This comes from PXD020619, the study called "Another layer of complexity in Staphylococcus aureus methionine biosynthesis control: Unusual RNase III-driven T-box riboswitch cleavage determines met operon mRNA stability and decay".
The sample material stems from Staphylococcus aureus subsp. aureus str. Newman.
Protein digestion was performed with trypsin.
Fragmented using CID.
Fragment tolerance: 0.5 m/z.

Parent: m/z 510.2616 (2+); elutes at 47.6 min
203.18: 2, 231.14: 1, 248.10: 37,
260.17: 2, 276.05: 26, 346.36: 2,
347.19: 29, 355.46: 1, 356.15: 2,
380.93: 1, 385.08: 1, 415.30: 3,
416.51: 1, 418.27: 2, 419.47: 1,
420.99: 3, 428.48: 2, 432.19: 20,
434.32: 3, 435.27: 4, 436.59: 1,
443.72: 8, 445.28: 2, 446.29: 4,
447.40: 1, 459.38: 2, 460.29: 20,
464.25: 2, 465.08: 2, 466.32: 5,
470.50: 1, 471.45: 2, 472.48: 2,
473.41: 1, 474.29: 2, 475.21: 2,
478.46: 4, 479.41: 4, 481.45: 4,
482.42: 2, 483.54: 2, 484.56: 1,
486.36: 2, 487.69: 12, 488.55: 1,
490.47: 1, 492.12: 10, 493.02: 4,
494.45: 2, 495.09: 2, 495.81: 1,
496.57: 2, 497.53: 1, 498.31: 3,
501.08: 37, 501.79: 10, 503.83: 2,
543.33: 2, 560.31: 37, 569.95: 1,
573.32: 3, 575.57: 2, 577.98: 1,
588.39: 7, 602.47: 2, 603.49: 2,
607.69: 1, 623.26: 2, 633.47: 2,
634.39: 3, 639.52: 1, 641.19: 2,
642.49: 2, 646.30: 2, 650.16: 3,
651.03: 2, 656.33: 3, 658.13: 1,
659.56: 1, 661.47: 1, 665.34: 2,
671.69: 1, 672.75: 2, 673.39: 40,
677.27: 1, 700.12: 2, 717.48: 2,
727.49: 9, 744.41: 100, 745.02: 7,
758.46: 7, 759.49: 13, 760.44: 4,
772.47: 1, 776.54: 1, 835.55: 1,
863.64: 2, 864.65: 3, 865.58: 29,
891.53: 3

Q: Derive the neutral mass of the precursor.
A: Computed: 1018.509 Da. Method: (m/z − 1.00728) × 2.

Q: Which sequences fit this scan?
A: [+57.0215]-AFAIKPSND (0.85)

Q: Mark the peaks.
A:
y7	744.41
y6	673.39
y5	560.31
prec-H2O++	501.08
y2	248.10
b3	347.19
b2	276.05
b4	460.29
y4	432.19
b8++	443.72
b5	588.39
y8++	446.29
y6-NH3	656.33
y8	891.53
y5-NH3	543.33

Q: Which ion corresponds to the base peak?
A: Ion y7 is the peak at m/z 744.41: the last 7 residues (AIKPSND), charge 1+.

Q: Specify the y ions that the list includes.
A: y2, y4, y5, y6, y7 and y8.

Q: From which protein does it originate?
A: Uncharacterized protein (NWMN_0347, A0A0H3K6W6), residues 242 to 250.